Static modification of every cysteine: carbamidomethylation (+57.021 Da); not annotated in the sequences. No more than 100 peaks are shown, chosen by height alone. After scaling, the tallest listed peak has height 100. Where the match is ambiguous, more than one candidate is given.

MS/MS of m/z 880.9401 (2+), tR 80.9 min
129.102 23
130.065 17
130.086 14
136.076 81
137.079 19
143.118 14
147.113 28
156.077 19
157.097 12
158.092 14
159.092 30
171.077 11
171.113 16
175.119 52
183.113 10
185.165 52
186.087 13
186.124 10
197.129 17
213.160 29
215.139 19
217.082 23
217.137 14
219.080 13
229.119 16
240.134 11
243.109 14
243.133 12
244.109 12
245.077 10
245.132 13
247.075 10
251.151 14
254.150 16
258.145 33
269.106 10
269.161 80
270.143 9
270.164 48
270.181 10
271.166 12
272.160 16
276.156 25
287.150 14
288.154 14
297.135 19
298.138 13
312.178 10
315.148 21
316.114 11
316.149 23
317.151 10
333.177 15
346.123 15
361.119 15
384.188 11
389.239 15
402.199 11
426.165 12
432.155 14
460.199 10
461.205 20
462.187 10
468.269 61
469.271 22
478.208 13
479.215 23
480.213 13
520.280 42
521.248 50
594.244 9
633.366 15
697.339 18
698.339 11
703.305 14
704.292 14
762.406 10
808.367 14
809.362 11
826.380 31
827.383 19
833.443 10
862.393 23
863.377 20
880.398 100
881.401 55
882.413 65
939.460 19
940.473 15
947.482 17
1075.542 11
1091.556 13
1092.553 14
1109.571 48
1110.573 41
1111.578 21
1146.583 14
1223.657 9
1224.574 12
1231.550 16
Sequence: VGLTDEAQNAEIMIEK (high)
PTMs: none | Formula: C74H125N19O28S | Calculated mass: 1759.8662 Da | Intensity explained: 14% | Cleavages seen: 12 of 15 | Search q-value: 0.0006 | Source protein: DNA-directed RNA polymerase subunit alpha (rpoA, P66705) | Peptide ends: one end was not made by the enzyme
Fragment matches:
147.113,y1+
276.156,y2+
389.239,y3+
520.280,y4+
633.366,y5+
762.406,y6+
833.443,y7+
947.482,y8+
1075.542,y9+
1146.583,y10+
157.097,b2+
270.181,b3+
130.086,y1-NH3+
258.145,y2-H2O+
1224.574,b12-NH3+
129.102,a2+

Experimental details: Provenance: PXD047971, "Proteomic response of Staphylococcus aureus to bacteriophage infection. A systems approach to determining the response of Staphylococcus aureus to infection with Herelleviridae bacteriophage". Source organism: Staphylococcus aureus. Sample conditions: strain: SA191REV (sequence type 239); material: cells; medium: LB. Proteins were subjected to digestion with trypsin. Recorded on Q Exactive HF.